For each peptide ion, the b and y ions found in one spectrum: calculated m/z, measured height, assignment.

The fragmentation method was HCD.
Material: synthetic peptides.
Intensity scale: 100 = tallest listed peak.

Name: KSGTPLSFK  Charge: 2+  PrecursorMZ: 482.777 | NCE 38
147.113 ... 57 y1
216.134 ... 6 b2
236.132 ... 1 b5²⁺
273.156 ... 1 b3
294.181 ... 45 y2
296.179 ... 2 y5²⁺
336.190 ... 1 b7²⁺
374.203 ... 9 b4
375.213 ... 1 y7²⁺
381.213 ... 78 y3
471.256 ... 5 b5
494.297 ... 10 y4
584.340 ... 6 b6
591.350 ... 100 y5
671.372 ... 8 b7
692.398 ... 8 y6
749.419 ... 21 y7
818.441 ... 18 b8
836.451 ... 68 y8

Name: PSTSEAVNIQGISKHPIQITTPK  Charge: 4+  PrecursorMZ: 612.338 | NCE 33
147.113 ... 24 y1
185.092 ... 29 b2
244.166 ... 70 y2
286.140 ... 7 b3
345.213 ... 14 y3
446.261 ... 8 y4
449.274 ... 23 y8²⁺
473.949 ... 8 y13³⁺
502.214 ... 19 b5
517.803 ... 17 y9²⁺
554.330 ... 11 y15³⁺
573.251 ... 77 b6
625.367 ... 21 y11²⁺
672.320 ... 31 b7
687.404 ... 15 y6
710.420 ... 100 y13²⁺
774.449 ... 40 y14²⁺
786.363 ... 51 b8
830.991 ... 17 y15²⁺
888.012 ... 16 y16²⁺
897.540 ... 41 y8
899.447 ... 11 b9
1034.599 ... 15 y9

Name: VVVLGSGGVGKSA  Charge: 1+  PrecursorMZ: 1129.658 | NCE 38
199.144 ... 100 b2
298.213 ... 54 b3
305.182 ... 14 y3
362.203 ... 18 y4
461.272 ... 5 y5
575.315 ... 6 y7
669.393 ... 4 b8
719.368 ... 5 y9
832.452 ... 6 y10

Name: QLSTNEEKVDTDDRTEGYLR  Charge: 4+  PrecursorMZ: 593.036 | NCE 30
175.119 ... 4 y1
242.150 ... 8 b2
409.198 ... 3 y10³⁺
447.743 ... 11 y7²⁺
505.257 ... 65 y8²⁺
523.262 ... 10 y13³⁺
562.770 ... 6 y9²⁺
566.276 ... 7 y14³⁺
609.290 ... 5 y15³⁺
613.294 ... 22 y10²⁺
647.305 ... 46 y16³⁺
670.807 ... 42 y11²⁺
680.987 ... 29 y17³⁺
709.998 ... 100 y18³⁺
720.342 ... 36 y12²⁺
747.693 ... 14 y19³⁺
784.389 ... 20 y13²⁺
848.910 ... 6 y14²⁺
913.432 ... 8 y15²⁺

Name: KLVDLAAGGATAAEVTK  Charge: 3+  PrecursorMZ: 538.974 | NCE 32
147.113 ... 18 y1
242.186 ... 4 b2
248.160 ... 33 y2
274.158 ... 1 y5²⁺
285.186 ... 1 b5²⁺
309.676 ... 4 y6²⁺
320.705 ... 15 b6²⁺
341.255 ... 8 b3
347.229 ... 23 y3
356.224 ... 21 b7²⁺
360.200 ... 19 y7²⁺
384.734 ... 21 b8²⁺
395.719 ... 2 y8²⁺
413.245 ... 9 b9²⁺
448.764 ... 2 b10²⁺
452.740 ... 1 y10²⁺
456.282 ... 17 b4
476.271 ... 26 y4
499.287 ... 9 b11²⁺
534.806 ... 1 b12²⁺
547.309 ... 99 y5
569.366 ... 55 b5
618.346 ... 100 y6
637.833 ... 1 y14²⁺
640.403 ... 96 b6
711.440 ... 26 b7
719.393 ... 90 y7
768.461 ... 11 b8
790.430 ... 16 y8
825.483 ... 49 b9
847.452 ... 15 y9
896.520 ... 23 b10
904.473 ... 28 y10
975.511 ... 7 y11
997.568 ... 2 b11
1046.548 ... 1 y12
1068.605 ... 1 b12
1268.684 ... 1 b14

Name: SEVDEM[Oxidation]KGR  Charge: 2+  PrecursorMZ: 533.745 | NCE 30
175.119 ... 8 y1
217.082 ... 100 b2
232.140 ... 12 y2
316.150 ... 9 b3
318.660 ... 5 y5²⁺
360.235 ... 9 y3
376.174 ... 15 y6²⁺
425.708 ... 77 y7²⁺
431.177 ... 6 b4
490.229 ... 9 y8²⁺
507.271 ... 11 y4
636.313 ... 23 y5
707.255 ... 1 b6
751.340 ... 64 y6
850.409 ... 49 y7
892.372 ... 1 b8

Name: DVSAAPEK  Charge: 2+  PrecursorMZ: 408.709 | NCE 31
147.113 ... 11 y1
215.103 ... 21 b2
258.145 ... 2 y5²⁺
276.155 ... 2 y2
302.135 ... 2 b3
373.208 ... 74 y3
444.245 ... 22 y4
515.282 ... 9 y5
602.314 ... 100 y6